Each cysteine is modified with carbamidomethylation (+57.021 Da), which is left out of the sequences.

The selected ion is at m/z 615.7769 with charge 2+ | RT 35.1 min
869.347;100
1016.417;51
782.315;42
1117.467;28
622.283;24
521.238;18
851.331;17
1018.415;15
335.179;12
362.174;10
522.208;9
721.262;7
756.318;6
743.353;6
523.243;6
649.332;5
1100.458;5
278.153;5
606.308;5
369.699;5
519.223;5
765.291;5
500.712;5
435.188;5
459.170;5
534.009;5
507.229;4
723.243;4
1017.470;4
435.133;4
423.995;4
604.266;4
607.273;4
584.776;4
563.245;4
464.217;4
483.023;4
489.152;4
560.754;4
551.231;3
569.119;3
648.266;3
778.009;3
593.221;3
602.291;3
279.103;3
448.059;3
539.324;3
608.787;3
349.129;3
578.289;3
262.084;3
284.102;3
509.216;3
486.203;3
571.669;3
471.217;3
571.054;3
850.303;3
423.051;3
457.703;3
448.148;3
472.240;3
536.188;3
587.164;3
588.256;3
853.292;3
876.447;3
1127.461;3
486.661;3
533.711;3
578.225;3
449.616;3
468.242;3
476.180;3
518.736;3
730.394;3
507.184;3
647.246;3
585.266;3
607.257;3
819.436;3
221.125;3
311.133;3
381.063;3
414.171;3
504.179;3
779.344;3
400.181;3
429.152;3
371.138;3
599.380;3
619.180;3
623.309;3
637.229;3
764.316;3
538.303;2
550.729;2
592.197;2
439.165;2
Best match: LTFSCTGEGMK
Confidence: near certain, 99%
Close rivals: none close
Formula: C51H83N13O18S2
Calculated mass: 1229.5420 Da
Share of listed intensity explained: 51%
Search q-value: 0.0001
Measured neutral mass: 1229.539 Da
Order taken from the database: M10-K11
Fragment annotation: 278.153: y2, 335.179: y3, 464.217: y4, 521.238: y5, 622.283: y6, 782.315: y7, 869.347: y8, 1016.417: y9, 1117.467: y10, 764.316: y7-H2O, 765.291: y7-NH3, 851.331: y8-H2O, 550.729: y10-NH3 2+, 607.273: precursor-NH3 2+, 262.084: int CT, 448.148: int CTGE

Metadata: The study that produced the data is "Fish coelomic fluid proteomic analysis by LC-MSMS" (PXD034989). Digestion enzyme: trypsin. MS/MS acquired on timsTOF Pro.